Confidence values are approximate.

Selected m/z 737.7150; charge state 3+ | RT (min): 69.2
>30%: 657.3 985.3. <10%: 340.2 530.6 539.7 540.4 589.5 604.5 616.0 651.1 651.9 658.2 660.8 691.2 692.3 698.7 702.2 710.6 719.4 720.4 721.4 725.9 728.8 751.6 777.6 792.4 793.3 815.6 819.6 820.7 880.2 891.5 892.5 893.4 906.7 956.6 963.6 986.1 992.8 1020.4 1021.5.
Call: EIPIEQRDPLEVTSFYFK, near certain
Modified residues: none
Elemental formula: C103H155N23O31
Monoisotopic mass: 2210.1259 Da
Precursor error: -1.2 ppm
Intensity explained: 74%
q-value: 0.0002
Observed mass: 2210.123 Da
Matched peaks: 651.9 is b11-H2O²⁺, 657.3 is y16³⁺, 691.2 is y5, 692.3 is y5 isotope, 792.4 is y6, 793.3 is y6 isotope, 815.6 is y13²⁺, 880.2 is y14²⁺, 891.5 is y7, 892.5 is y7 isotope, 985.3 is y16²⁺, 1020.4 is y8, 1021.5 is y8 isotope

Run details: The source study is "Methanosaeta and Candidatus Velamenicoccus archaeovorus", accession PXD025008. Conditions of this sample: run type: fraction series; organism: Methanosaeta and Candidatus Velamenicoccus archaeovorus (enrichment culture); material: cells; medium: methanogenic medium with limonene as carbon source; extract: 10 000 S pellet (10kS cells); fraction: gel slice 01. Peptides were generated by digestion with trypsin. Note that the data were acquired on LTQ Orbitrap Velos with CID fragmentation. Expect fragment mass errors of up to 0.5 m/z.